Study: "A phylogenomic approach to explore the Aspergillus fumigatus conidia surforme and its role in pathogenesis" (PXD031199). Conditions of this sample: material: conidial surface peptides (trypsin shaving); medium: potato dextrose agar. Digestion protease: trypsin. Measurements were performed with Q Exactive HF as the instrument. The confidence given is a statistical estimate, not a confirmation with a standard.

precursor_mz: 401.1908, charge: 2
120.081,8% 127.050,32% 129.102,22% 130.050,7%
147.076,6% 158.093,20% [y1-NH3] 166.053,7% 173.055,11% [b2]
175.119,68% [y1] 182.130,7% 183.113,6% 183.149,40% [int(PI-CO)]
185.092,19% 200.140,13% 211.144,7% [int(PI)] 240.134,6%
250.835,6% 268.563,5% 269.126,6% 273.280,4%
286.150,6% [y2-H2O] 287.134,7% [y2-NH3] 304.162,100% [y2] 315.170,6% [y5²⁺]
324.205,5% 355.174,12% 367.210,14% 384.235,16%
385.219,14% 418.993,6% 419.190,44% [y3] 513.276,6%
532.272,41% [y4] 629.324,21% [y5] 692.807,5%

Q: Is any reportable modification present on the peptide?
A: Nope.

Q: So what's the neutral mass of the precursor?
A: A neutral mass of 800.367 Da follows from (m/z − 1.00728) × 2.

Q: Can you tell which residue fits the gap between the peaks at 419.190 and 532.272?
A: Difference 113.082, in line with leucine or isoleucine (L/I) (residue mass 113.084).

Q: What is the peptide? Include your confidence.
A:
1. GDPIDER, 0.99

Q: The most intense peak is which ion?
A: Peak m/z 304.162 -> y2: the last 2 residues (ER), charge 1+.

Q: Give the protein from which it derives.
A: ATP synthase subunit beta (AnigIFM63604_000073, A0A254U2Q7, Aspergillus niger), residues 137 to 143; number of other genes with the same peptide: 9.